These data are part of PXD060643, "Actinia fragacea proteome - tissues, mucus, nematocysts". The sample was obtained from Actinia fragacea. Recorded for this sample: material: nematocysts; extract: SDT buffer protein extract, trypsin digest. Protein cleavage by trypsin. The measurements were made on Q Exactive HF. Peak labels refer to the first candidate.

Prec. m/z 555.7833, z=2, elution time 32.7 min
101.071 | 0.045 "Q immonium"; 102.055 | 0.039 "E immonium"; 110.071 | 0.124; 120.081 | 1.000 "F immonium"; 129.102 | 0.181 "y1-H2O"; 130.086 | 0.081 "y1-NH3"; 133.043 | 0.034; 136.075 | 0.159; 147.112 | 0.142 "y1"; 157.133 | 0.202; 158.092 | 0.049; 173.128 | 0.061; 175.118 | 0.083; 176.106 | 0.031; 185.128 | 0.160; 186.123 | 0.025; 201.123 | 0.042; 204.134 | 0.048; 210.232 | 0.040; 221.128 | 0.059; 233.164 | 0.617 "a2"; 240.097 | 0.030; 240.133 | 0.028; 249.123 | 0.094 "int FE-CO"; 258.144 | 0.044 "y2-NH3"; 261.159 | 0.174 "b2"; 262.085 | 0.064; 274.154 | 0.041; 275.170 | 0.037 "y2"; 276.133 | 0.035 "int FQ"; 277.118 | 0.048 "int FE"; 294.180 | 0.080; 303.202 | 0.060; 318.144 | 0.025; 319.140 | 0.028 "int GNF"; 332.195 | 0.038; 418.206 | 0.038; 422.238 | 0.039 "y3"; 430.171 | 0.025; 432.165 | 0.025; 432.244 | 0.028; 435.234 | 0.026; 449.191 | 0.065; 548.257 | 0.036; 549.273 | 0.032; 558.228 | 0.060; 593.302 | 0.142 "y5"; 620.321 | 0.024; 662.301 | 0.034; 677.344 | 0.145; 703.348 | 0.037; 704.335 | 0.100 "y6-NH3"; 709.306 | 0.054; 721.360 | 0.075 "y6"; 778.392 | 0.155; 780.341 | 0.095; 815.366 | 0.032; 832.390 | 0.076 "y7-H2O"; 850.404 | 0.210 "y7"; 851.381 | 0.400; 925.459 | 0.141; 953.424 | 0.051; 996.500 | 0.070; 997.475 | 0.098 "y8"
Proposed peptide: LFEQGNFQK
Posterior probability: 99%
Monoisotopic mass: 1109.5506 Da
Intensity explained: 52%
Backbone bonds with an ion: 7 of 8
Protein: Uncharacterized protein LOC116287130 isoform X1 (LOC116287130, A0A6P8HAV6)
Location: 775-783
Order not shown by the fragments: G5-N6